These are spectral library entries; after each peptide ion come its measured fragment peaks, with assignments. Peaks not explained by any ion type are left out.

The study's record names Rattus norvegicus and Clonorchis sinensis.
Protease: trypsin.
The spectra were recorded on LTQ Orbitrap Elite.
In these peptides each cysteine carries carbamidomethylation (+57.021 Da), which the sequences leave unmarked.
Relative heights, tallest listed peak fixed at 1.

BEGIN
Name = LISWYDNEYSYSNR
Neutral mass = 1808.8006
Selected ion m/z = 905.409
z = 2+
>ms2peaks
102.055 [0.10] "imm E";
112.087 [0.12] "imm R-NH3";
136.076 [0.84] "imm Y";
158.093 [0.12] "y1-NH3+";
159.093 [1.00] "imm W";
175.120 [0.46] "y1+";
199.182 [0.98] "a2+";
227.177 [0.55] "b2+";
314.209 [0.14] "b3+";
359.121 [0.11] "int. DNE";
789.342 [0.27] "y6+";
1032.437 [0.27] "y8+";
1147.445 [0.23] "y9+";
1310.515 [0.17] "y10+";
1583.615 [0.10] "y12+"
END
Certainty: 0.99

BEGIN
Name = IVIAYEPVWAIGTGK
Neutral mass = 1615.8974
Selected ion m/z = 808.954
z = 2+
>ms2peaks
129.101 [0.10] "y1-H2O+";
130.085 [0.03] "y1-NH3+";
136.075 [0.42] "imm Y";
147.111 [0.05] "y1+";
157.132 [0.12] "int. IA-CO";
159.090 [0.21] "imm W";
169.132 [0.20] "int. PV-CO";
185.128 [0.15] "int. IA";
185.164 [0.92] "a2+";
197.127 [0.25] "int. PV";
199.106 [0.04] "int. EP-CO";
204.133 [0.14] "y2+";
207.111 [0.14] "int. AY-CO";
209.090 [0.03] "int. EP-H2O";
213.158 [1.00] "b2+";
227.100 [0.08] "int. EP";
230.127 [0.03] "int. WA-CO";
235.106 [0.15] "int. AY";
258.122 [0.11] "int. WA";
265.116 [0.06] "int. YE-CO";
284.195 [0.08] "int. VIA";
293.111 [0.12] "int. YE";
305.180 [0.11] "y3+";
326.242 [0.16] "b3+";
344.192 [0.10] "y4-H2O+";
348.191 [0.10] "int. IAY";
357.189 [0.04] "int. VWA";
362.201 [0.34] "y4+";
364.147 [0.08] "int. AYE";
371.204 [0.04] "int. WAI";
383.206 [0.24] "int. PVW";
390.165 [0.06] "int. YEP";
397.276 [0.05] "b4+";
454.241 [0.40] "int. PVWA";
475.285 [0.21] "y5+";
528.310 [0.03] "y6-H2O+";
546.320 [0.18] "y6+";
567.325 [0.03] "int. PVWAI";
732.401 [0.09] "y7+";
928.519 [0.08] "y9+"
END
Certainty: 0.99